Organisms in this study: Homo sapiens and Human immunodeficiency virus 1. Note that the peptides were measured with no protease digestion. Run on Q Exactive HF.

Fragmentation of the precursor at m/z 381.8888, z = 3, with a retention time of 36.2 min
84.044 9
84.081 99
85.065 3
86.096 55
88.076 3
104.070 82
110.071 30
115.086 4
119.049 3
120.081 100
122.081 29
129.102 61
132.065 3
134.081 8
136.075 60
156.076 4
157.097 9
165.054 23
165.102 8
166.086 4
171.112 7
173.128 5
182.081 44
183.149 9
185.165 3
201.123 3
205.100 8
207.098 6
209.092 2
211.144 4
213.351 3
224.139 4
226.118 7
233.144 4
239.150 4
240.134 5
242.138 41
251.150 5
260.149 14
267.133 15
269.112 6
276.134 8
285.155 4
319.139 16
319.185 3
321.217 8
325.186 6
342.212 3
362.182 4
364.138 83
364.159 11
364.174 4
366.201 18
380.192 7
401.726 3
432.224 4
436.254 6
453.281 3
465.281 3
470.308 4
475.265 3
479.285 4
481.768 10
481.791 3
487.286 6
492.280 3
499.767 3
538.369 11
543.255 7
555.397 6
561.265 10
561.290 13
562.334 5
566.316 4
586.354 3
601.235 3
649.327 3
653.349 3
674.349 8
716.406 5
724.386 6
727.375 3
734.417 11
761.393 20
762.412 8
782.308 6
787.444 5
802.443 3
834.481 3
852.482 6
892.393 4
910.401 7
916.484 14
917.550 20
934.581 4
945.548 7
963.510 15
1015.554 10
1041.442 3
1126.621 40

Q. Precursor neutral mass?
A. Applying (m/z − 1.00728) × 3 yields 1142.645 Da.

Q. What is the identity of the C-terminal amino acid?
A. Tyrosine, symbol Y.

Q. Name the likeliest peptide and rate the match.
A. KVNKIEIHY
Confidence: 99%
Competing matches: none in contention

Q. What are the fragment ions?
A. 84.044 is immonium E-18, 84.081 is immonium K-17, 86.096 is immonium L/I, 110.071 is immonium H, 136.075 is immonium Y, 182.081 is y1, 211.144 is b2-17, 319.139 is y2, 325.186 is b3-17, 342.212 is b3, 362.182 is internal EIH-18, 380.192 is internal EIH, 401.726 is y6^2, 432.224 is y3, 453.281 is b4-17, 470.308 is b4, 481.791 is b8^2, 499.767 is y8-17^2, 543.255 is y4-18, 561.265 is y4, 674.349 is y5, 802.443 is y6, 916.484 is y7, 945.548 is b8-17, 1015.554 is y8

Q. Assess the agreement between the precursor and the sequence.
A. Calculation gives m/z 381.8889, hence an error of -0.2 ppm.